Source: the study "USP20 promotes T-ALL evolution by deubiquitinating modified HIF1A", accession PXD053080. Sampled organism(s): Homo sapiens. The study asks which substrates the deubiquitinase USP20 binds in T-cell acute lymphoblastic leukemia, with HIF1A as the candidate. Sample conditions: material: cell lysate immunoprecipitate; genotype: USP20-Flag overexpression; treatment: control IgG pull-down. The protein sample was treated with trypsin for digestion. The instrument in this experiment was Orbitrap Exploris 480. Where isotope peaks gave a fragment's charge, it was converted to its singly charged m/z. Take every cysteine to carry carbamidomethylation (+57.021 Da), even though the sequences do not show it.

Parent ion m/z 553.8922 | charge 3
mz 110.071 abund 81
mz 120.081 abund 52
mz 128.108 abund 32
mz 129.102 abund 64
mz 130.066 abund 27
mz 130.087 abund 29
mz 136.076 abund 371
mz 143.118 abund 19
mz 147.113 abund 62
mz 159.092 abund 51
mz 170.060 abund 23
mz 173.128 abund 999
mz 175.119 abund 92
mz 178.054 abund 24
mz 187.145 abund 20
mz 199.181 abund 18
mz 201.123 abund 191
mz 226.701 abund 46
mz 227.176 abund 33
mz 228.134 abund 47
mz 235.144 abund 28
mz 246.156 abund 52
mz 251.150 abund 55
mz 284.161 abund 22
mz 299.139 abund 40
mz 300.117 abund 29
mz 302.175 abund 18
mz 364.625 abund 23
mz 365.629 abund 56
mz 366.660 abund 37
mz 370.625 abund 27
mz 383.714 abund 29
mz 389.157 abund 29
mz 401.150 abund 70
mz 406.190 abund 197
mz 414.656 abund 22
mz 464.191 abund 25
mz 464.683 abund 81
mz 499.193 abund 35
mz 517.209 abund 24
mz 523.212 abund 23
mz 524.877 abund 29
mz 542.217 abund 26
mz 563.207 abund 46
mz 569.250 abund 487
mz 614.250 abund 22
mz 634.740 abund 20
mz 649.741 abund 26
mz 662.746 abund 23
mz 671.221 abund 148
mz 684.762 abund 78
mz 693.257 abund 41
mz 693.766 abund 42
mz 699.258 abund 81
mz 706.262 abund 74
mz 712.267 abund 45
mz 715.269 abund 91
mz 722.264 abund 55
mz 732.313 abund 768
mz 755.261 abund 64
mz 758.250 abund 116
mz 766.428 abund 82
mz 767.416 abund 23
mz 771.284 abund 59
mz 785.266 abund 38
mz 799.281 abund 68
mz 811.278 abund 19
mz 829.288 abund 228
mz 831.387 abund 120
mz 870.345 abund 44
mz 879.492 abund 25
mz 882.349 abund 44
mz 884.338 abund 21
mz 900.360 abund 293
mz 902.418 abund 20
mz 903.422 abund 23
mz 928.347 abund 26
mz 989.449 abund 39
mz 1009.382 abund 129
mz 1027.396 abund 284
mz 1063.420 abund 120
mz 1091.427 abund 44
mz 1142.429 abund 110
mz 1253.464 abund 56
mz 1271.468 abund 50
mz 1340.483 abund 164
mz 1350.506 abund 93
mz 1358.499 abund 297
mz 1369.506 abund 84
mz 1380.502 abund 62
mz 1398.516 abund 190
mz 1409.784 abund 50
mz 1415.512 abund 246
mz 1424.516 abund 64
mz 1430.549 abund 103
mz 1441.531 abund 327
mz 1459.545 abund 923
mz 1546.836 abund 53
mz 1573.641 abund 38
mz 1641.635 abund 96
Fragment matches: y_1 175.119 | y_2 246.156 | y_3 406.190 | y_4 569.250 | y_5 732.313 | y_5++ 366.660 | y_6 831.387 | y_7 902.418 | y_8 989.449 | y_9 1142.429 | y_10 1271.468 | y_11 1358.499 | y_12 1459.545 | b_2 201.123 | b_3 302.175 | b_6 671.221 | b_7 758.250 | b_8 829.288 | b_10 1091.427 | y_3-NH3 389.157 | y_9-NH3++ 563.207 | y_10-H2O 1253.464 | y_11-H2O 1340.483 | y_12-H2O 1441.531 | b_3-H2O 284.161 | b_8-H2O 811.278 | a_2 173.128 | a_10 1063.420 | immonium Y 136.076 | y_7 M+1 903.422
Candidate peptides:
#1 SLTSEDSAVYYCAR + a calcium ion in place of two protons (+37.947 Da) (site open) (0.90)